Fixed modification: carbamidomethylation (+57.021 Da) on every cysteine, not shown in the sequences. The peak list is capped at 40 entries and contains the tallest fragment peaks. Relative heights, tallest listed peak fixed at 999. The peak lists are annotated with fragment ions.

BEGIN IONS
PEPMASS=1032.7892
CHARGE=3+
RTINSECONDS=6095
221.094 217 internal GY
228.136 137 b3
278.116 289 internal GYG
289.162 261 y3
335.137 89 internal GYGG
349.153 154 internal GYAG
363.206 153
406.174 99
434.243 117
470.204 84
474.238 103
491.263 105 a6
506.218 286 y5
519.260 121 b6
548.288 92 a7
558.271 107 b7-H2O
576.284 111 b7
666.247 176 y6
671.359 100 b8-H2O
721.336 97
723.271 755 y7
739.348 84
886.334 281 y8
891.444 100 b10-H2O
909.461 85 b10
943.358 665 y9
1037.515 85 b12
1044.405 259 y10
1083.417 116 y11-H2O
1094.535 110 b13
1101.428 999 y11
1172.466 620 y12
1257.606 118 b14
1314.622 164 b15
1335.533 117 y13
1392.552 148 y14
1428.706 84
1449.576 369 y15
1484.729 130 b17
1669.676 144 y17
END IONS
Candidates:
- GIGYAGGLGYGAGYGLGYGGYAGTGYGCGCGGR (99%)
Modifications: only the fixed ones; Chemical formula: C135H190N38O43S2; Calculated mass: 3095.3290 Da; Error: +5.4 ppm; Backbone bonds with an ion: 22 of 32; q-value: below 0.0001; Neutral mass: 3095.346 Da

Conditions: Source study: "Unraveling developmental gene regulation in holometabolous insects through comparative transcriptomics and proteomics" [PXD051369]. Sample organism: Bombyx mori. The sample: material: whole animal; time: egg, freshly laid (white); stage: egg. Proteins were digested with trypsin. Measured on Orbitrap Exploris 480 (HCD).